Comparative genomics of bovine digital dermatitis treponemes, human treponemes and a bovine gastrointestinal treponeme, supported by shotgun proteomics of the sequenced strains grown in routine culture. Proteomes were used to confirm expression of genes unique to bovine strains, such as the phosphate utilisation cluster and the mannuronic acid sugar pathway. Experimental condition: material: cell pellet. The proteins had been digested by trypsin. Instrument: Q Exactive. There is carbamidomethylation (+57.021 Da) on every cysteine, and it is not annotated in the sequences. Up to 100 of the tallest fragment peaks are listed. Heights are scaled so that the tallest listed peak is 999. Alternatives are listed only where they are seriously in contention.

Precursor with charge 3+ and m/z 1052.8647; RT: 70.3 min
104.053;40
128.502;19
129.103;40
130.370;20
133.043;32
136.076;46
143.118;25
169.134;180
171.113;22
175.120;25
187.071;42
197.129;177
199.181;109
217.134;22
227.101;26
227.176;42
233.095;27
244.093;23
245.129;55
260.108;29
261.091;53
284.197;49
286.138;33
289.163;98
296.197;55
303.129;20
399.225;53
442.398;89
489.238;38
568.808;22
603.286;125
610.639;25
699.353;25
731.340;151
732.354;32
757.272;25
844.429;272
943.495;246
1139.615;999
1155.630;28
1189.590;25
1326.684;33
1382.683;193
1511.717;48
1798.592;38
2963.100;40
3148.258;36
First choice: IIGIDLGTTNSCVAVMEGGEPVVIQNAEGGR (prob. 90%)
Modified residues: only the fixed ones
Formula: C132H222N38O47S2
Calculated monoisotopic mass: 3155.5591 Da
Precursor error: +4.2 ppm
Share of listed intensity explained: 85%
Bond coverage: 11 of 30
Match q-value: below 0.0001
From protein: Chaperone protein DnaK (dnaK, A0A0B7GVT9)
Location: 4-34
Precursor neutral mass: 3155.572 Da
Ion assignments:
y1 175.12
y3 289.16
y5 489.24
y5(2+) 245.13
y6 603.29
y7 731.34
y8 844.43
y9 943.50
y11 1139.62
y14 1382.68
b2 227.18
b3 284.20
b13-H2O 1326.68
a2 199.18
internal IG-CO 143.12
internal PV-CO 169.13
internal IG 171.11
internal EG 187.07
internal PV 197.13
internal EP 227.10
internal ME-CO 233.10
internal EGG 244.09
internal CV 260.11
internal ME 261.09
internal GID 286.14
internal PVV 296.20
internal TNS 303.13
internal IGID 399.23
imm M 104.05
imm C(cam) 133.04